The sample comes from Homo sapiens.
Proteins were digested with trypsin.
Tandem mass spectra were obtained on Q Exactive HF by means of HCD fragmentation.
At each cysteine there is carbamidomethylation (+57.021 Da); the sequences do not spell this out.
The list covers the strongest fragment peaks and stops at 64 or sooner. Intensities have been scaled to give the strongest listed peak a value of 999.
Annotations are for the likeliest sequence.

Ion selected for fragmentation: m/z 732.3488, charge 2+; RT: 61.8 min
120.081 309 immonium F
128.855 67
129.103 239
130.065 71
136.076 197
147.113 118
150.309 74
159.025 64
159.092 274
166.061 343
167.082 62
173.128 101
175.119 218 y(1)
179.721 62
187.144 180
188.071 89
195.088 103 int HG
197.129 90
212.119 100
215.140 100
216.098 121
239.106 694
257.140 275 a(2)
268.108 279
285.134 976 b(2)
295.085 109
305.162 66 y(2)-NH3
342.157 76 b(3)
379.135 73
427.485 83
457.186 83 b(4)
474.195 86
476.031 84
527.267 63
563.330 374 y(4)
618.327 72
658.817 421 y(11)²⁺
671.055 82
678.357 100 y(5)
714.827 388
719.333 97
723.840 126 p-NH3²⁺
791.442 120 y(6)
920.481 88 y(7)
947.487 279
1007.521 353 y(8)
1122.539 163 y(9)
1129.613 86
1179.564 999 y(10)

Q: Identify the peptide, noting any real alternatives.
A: FHGDSEIDQLFR (confident, 99%)

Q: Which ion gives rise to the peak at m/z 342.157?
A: mz=342.157; ion=b(3); description=the first 3 residues (FHG), charge 1+

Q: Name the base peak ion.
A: The peak at m/z 1179.564 is y(10): the last 10 residues (GDSEIDQLFR), charge 1+.